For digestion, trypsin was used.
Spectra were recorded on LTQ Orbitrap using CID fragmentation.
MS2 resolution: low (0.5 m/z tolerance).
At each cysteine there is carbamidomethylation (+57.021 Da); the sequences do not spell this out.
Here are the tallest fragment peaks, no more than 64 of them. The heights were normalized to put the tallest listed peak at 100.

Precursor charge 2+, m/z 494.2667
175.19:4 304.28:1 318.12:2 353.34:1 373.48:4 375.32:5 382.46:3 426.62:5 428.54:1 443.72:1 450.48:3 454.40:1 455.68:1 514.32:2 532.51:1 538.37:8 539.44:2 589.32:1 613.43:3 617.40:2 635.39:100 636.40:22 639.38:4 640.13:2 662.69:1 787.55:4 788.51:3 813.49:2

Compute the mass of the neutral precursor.
The neutral mass is 986.519 Da, from (m/z − 1.00728) × 2.

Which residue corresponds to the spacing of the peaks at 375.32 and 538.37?
That is a gap of 163.05, so it matches tyrosine (Y) (residue mass 163.06).

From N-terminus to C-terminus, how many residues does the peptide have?
Its length is 8 residues.

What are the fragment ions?
175.19 y1 | 304.28 y2 | 353.34 b3 | 373.48 y6-H2O^2 | 375.32 y3 | 382.46 y6^2 | 450.48 b4 | 538.37 y4 | 539.44 y4+i | 613.43 b5 | 617.40 y5-H2O | 635.39 y5 | 636.40 y5+i | 813.49 b7

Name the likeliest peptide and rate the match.
[Gln->pyro-Glu]-QLKPYAER
Match confidence: 99%

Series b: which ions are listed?
b3, b4, b5 and b7.

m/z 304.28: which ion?
The ion at m/z 304.28 is y2, corresponding to the last 2 residues (ER), charge 1+.